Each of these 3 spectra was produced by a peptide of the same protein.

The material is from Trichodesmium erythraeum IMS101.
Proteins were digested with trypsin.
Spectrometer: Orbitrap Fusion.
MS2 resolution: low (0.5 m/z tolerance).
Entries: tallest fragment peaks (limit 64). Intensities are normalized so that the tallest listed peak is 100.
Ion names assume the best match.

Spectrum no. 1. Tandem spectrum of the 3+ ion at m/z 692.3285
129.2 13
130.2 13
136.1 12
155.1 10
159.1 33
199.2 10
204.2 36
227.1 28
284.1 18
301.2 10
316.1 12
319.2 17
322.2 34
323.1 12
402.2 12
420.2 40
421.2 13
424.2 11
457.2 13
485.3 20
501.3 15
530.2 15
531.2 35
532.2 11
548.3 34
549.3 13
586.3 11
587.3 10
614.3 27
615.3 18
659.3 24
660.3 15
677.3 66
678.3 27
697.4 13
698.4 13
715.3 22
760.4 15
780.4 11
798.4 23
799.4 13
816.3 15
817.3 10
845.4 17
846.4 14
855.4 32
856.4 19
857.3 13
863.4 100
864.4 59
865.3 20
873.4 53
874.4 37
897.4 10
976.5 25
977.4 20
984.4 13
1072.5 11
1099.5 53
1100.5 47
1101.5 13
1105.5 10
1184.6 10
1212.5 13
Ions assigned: 204.2 y2 +GK | 319.2 y3 +D | 420.2 y4 +T | 548.3 y5 +Q | 677.3 y6 +E | 863.4 y7 +W | 976.5 y8 +I | 1105.5 y9 +E | 322.2 b3 +IAH | 485.3 b4 +Y | 614.3 b5 +E | 715.3 b6 +T | 816.3 b7 +T | 873.4 b8 +G | 1099.5 b10 +PE | 1212.5 b11 +I | 301.2 y3-H2O | 402.2 y4-H2O | 530.2 y5-H2O | 531.2 y5-NH3 | 659.3 y6-H2O | 697.4 b6-H2O | 798.4 b7-H2O | 855.4 b8-H2O | 457.2 a4 | 586.3 a5 | 845.4 y7-H2O or a8 | 1184.6 y10-H2O or a11 | 136.1 imm Y | 159.1 imm W | 421.2 y4 iso1 | 532.2 y5-NH3 iso1 | 549.3 y5 iso1 | 678.3 y6 iso1 | 799.4 b7-H2O iso1 | 817.3 b7 iso1 | 856.4 b8-H2O iso1 | 864.4 y7 iso1 | 874.4 b8 iso1 | 1100.5 b10 iso1
Best hit: IAHYETTGPEIWEQTDGK
Assignment confidence: firm
Other possibilities: none found

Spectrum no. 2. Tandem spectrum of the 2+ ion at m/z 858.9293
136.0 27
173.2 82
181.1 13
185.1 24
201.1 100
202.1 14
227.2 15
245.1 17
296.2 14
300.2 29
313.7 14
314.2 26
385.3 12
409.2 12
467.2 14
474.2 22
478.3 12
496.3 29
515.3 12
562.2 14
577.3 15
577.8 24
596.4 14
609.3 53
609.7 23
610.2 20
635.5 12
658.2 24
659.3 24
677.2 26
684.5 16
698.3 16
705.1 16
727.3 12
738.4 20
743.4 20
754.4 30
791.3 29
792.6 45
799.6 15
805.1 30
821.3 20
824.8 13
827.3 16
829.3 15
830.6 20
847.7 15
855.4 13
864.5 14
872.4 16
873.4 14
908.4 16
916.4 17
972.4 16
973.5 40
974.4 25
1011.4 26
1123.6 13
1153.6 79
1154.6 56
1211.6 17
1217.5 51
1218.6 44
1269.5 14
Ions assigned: 409.2 y3 +YVK | 496.3 y4 +S | 659.3 y5 +Y | 916.4 y8 +SGL | 973.5 y9 +G | 1217.5 y11 +PM(+15.99) | 609.3 y11(2+) | 201.1 b2 +TV | 314.2 b3 +L | 385.3 b4 +A | 754.4 y6-H2O | 296.2 b3-H2O | 173.2 a2 | 478.3 y4-H2O or y9-H2O(2+) | 136.0 imm Y | 974.4 y9 iso1 | 1218.6 y11 iso1
Best hit: TVLADPM(+15.99)GSGLYSYVK
Assignment confidence: firm
Other possibilities: none found

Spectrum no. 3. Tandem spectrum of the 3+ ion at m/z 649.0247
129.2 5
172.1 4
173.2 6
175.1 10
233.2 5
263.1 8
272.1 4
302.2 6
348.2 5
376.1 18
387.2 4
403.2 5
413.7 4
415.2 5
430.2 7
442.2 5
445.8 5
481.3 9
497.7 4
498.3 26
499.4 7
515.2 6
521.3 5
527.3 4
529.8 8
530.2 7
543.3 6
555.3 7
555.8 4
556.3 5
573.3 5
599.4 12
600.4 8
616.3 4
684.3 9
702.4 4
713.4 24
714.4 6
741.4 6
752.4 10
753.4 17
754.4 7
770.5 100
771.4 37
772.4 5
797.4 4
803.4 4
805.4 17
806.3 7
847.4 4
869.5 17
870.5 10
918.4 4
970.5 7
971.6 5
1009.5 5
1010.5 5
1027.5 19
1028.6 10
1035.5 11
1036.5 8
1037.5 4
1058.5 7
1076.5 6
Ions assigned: 175.1 y1 +R | 498.3 y4 +PLI | 599.4 y5 +T | 713.4 y6 +N | 770.5 y7 +G | 869.5 y8 +V | 970.5 y9 +T | 1027.5 y10 +G | 263.1 b2 +M(+15.99)D | 376.1 b3 +I | 805.4 b7 | 403.2 b7(2+) | 918.4 b8 +I | 1076.5 b10 +GT | 481.3 y4-NH3 | 752.4 y7-H2O | 753.4 y7-NH3 | 1009.5 y10-H2O | 1058.5 b10-H2O | 348.2 a3 | 573.3 a5 | 499.4 y4 iso1 | 714.4 y6 iso1 | 754.4 y7-NH3 iso1 | 771.4 y7 iso1 | 806.3 b7 iso1 | 870.5 y8 iso1 | 971.6 y9 iso1 | 1028.6 y10 iso1
Best hit: M(+15.99)DIKPGFIGTVGNTPLIR
Assignment confidence: firm
Other possibilities: none found

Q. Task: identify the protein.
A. cysteine synthase (Tery_4742, Q10VM5).

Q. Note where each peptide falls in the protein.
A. MDIKPGFIGTVGNTPLIR (1-18), IAHYETTGPEIWEQTDGK (154-171), TVLADPMGSGLYSYVK (201-216).

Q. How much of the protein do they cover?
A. 52 of its 326 residues (16%).